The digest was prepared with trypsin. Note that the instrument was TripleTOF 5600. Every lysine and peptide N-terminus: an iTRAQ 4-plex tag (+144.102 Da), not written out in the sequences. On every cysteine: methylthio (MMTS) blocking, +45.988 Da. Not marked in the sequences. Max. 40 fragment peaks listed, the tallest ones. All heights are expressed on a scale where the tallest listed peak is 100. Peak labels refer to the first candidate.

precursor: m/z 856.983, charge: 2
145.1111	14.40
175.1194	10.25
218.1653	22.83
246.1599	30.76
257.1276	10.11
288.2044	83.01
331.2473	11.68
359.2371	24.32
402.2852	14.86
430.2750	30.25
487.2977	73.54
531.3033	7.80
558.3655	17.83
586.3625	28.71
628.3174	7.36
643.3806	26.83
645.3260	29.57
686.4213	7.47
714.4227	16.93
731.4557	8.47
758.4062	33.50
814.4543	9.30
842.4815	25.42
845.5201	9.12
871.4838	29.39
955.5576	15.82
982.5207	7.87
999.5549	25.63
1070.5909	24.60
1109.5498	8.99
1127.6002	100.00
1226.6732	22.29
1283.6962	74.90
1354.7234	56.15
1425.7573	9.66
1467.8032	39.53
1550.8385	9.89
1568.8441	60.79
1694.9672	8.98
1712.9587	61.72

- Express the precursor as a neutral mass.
  It is 1711.951 Da, since (m/z − 1.00728) × 2 gives that value.

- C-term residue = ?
  Arginine (R)

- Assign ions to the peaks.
  175.1194: y1, 218.1653: a1, 246.1599: b1, 288.2044: y2, 331.2473: a2, 359.2371: b2, 402.2852: a3, 430.2750: b3, 487.2977: b4, 558.3655: a5, 586.3625: b5, 628.3174: y7-NH3, 643.3806: b6, 645.3260: y7, 686.4213: a7, 714.4227: b7, 758.4062: y8, 842.4815: b8, 871.4838: y9, 955.5576: b9, 982.5207: y10-NH3, 999.5549: y10, 1070.5909: y11, 1127.6002: y12, 1226.6732: y13, 1283.6962: y14, 1354.7234: y15, 1425.7573: b15, 1467.8032: y16, 1712.9587: precursor

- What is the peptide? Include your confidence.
  TLAGVGAQILGGGADLR, high, 99%

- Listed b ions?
  b1, b2, b3, b4, b5, b6, b7, b8, b9 and b15.

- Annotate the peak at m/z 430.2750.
  The peak at m/z 430.2750 is b3: the first 3 residues (TLA), charge 1+.